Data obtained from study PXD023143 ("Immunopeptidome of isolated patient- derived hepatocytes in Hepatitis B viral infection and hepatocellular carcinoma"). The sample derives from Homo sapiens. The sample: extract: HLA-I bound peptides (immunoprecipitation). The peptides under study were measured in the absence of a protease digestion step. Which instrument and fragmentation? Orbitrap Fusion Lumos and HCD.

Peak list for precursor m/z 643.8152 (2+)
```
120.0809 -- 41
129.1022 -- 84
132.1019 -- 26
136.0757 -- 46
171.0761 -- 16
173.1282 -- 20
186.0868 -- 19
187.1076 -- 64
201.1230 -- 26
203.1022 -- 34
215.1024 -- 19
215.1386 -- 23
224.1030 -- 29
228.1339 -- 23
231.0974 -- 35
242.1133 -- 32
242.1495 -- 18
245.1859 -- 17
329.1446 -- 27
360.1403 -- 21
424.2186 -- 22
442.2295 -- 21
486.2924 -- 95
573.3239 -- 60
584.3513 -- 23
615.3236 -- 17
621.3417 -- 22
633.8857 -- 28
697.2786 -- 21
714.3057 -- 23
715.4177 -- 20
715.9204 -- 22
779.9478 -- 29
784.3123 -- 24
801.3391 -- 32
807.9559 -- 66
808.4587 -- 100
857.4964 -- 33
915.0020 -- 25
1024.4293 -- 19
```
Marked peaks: y1 (132.1019), b2 (186.0868), internal SPG-H2O (224.1030), internal SPG (242.1133), y2 (245.1859), internal SPGS (329.1446), y5 (486.2924), y6 (573.3239), b7-NH3 (697.2786), b7 (714.3057), b8-NH3 (784.3123), b8 (801.3391), b11-H2O (1024.4293)
Proposed peptide: ANEDGQVSPGSLL, 90%
Modified residues: none
Elemental formula: C53H87N15O22
Calculated mass: 1285.6150 Da
Precursor error: +0.7 ppm
Intensity explained: 32%
Protein: Electrogenic aspartate/glutamate antiporter SLC25A13, mitochondrial (SLC25A13, Q9UJS0)
Location: 512-524
Precursor neutral mass: 1285.616 Da